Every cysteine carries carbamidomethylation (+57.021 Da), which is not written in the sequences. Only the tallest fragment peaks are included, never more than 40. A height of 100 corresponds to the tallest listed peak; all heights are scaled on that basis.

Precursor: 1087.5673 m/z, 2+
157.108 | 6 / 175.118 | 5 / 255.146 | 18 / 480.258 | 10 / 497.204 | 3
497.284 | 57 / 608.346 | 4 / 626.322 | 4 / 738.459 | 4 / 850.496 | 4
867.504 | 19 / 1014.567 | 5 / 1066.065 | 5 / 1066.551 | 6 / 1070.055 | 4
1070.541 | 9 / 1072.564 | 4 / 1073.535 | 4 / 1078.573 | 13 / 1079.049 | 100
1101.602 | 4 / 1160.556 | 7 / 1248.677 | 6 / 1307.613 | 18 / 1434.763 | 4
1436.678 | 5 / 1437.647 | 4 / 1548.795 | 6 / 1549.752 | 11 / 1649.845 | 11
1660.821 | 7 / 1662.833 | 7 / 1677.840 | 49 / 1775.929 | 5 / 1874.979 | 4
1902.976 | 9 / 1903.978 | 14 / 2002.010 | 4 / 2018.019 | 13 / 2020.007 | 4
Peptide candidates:
1. RNQLLLEFSFWNEPQPR, probability 99%
Modified residues: none
Elemental formula: C100H148N28O27
Error: +6.1 ppm
Bonds covered: 15 of 16
Order not fixed by the main ion series: P14-Q15
Interpreted peaks: y1-H2O = 157.108, y1 = 175.118, y2-NH3 = 255.146, y4-NH3 = 480.258, y4 = 497.284, b5-NH3 = 608.346, y5 = 626.322, b6 = 738.459, b7 = 867.504, b8 = 1014.567, y8 = 1073.535, parent-H2O 2+ = 1078.573, parent-NH3 2+ = 1079.049, b9 = 1101.602, y9 = 1160.556, b10 = 1248.677, y10 = 1307.613, b11 = 1434.763, y11 = 1436.678, b12 = 1548.795, y12 = 1549.752, a13 = 1649.845, b13-NH3 = 1660.821, y13 = 1662.833, b13 = 1677.840, y14 = 1775.929, b15 = 1902.976, y15 = 1903.978, y16 = 2018.019

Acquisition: Species: Homo sapiens. Sample details: material: anti-Flag immunoprecipitate from whole-cell lysate; extract: Flag affinity pull-down, SDS-PAGE gel bands. enzyme=trypsin. Tandem mass spectra were obtained on Q Exactive HF by means of HCD fragmentation.